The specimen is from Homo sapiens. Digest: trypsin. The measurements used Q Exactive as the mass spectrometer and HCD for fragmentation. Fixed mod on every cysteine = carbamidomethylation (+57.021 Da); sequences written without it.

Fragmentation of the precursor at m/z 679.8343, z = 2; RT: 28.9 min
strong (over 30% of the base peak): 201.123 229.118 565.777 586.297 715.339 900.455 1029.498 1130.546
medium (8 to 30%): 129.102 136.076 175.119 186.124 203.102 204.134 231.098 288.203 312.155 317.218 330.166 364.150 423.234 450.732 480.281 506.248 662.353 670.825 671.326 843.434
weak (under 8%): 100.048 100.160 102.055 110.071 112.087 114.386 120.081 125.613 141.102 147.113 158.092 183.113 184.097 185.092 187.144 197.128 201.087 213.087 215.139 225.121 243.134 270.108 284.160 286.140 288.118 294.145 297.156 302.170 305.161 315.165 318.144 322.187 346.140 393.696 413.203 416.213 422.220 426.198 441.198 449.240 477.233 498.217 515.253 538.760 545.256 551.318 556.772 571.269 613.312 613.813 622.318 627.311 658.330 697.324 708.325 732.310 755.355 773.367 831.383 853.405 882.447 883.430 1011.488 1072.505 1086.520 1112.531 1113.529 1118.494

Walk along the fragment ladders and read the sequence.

Converting the precursor at m/z 679.8343 (2+) to neutral mass gives 1357.654 Da.

The y series goes from the C-terminus, and its starting value is water plus a proton (19.018):
y1 175.119: +156.101 = R
y2 322.187: +147.068 = F
y3 423.234: +101.047 = T
y4 586.297: +163.063 = Y
y5 715.339: +129.042 = E
y6 843.434: +128.095 = K
y7 900.455: +57.021 = G
y8 1029.498: +129.043 = E
y9 1130.546: +101.048 = T
Last y ion to MH+: 228.12 = a gap (could be D + L/I, or E + V, in either order)

From a start of one proton (1.007), the b ions read from the N-terminal end:
b2 229.118: +228.111 = a gap (could be D + L/I, or E + V, or M + P, in either order)
b3 330.166: +101.048 = T
b(n) 773.367: +443.201 = an unread stretch

These steps get as far as [228.111 Da]TEGKEYTFR, leaving the gaps open.

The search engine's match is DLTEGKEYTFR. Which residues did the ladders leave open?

228.111 = DL (calculated 228.111)
Its calculated mass is 1357.651 Da, and the precursor gives 1357.654.

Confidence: confident
What each peak is:
ion	m/z
E immonium	102.055
R-NH3 immonium	112.087
F immonium	120.081
Y immonium	136.076
y1-NH3	158.092
y1	175.119
int. GK	186.124
int. LT-CO	187.144
int. LT-H2O	197.128
a2	201.123
int. TE-CO	203.102
int. TE-H2O	213.087
int. LT	215.139
b2	229.118
int. TE	231.098
int. TEG-H2O	270.108
int. TEG	288.118
int. EGK-H2O	297.156
a3	302.170
y2-NH3	305.161
b3-H2O	312.155
int. EGK	315.165
y2	322.187
b3	330.166
int. TEGK	416.213
y6++	422.220
y3	423.234
b4-H2O	441.198
y7++	450.732
b5-H2O	498.217
y8-H2O++	506.248
y8++	515.253
y9-H2O++	556.772
y9++	565.777
y4	586.297
y10-H2O++	613.312
y10-H2O++ 13C	613.813
y10++	622.318
prec-H2O++	670.825
prec-H2O++ 13C	671.326
y5-H2O	697.324
y5	715.339
b7-H2O	755.355
b7	773.367
y6	843.434
y7-H2O	882.447
y7-NH3	883.430
y7	900.455
y8-H2O	1011.488
y8	1029.498
y9-H2O	1112.531
y9-NH3	1113.529
y9	1130.546